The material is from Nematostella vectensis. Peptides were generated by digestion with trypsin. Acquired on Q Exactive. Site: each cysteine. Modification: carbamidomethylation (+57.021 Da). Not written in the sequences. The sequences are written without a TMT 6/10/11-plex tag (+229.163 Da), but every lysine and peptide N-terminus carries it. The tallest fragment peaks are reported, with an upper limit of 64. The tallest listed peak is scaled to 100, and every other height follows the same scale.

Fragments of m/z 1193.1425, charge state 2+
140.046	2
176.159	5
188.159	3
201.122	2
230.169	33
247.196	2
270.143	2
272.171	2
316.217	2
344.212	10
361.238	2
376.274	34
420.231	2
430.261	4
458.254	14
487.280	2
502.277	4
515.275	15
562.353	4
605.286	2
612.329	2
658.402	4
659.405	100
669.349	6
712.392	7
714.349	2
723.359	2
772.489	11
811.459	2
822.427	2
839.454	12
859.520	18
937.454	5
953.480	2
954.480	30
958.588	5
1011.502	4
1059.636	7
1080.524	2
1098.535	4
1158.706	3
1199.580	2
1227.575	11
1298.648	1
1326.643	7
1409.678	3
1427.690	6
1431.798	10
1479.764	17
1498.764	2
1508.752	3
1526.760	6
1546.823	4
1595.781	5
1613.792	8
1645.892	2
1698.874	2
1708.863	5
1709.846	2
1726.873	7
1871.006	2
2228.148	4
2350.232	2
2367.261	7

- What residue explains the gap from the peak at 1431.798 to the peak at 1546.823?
  Observed difference: 115.025. Matching residue: aspartate (D). Residue mass: 115.027.

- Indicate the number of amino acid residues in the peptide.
  The peptide is 19 residues long.

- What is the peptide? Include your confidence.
  NNGPGAVDGSEVTVSLPWK (confidence 0.99)

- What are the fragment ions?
  376.274 (y1+) | 562.353 (y2+) | 659.405 (y3+) | 772.489 (y4+) | 859.520 (y5+) | 958.588 (y6+) | 1059.636 (y7+) | 1158.706 (y8+) | 1431.798 (y11+) | 1546.823 (y12+) | 1645.892 (y13+) | 1871.006 (y16+) | 344.212 (b1+) | 458.254 (b2+) | 515.275 (b3+) | 612.329 (b4+) | 669.349 (b5+) | 839.454 (b7+) | 954.480 (b8+) | 1011.502 (b9+) | 1098.535 (b10+) | 1227.575 (b11+) | 1326.643 (b12+) | 1427.690 (b13+) | 1526.760 (b14+) | 1613.792 (b15+) | 1726.873 (b16+) | 723.359 (b6-NH3+) | 822.427 (b7-NH3+) | 937.454 (b8-NH3+) | 1080.524 (b10-H2O+) | 1409.678 (b13-H2O+) | 1508.752 (b14-H2O+) | 1595.781 (b15-H2O+) | 1708.863 (b16-H2O+) | 1709.846 (b16-NH3+) | 316.217 (a1+) | 430.261 (a2+) | 487.280 (a3+) | 811.459 (a7+) | 1199.580 (a11+) | 1298.648 (a12+) | 1498.764 (a14+) | 1698.874 (a16+) | 201.122 (internal VT) | 230.169 (cleaved tag)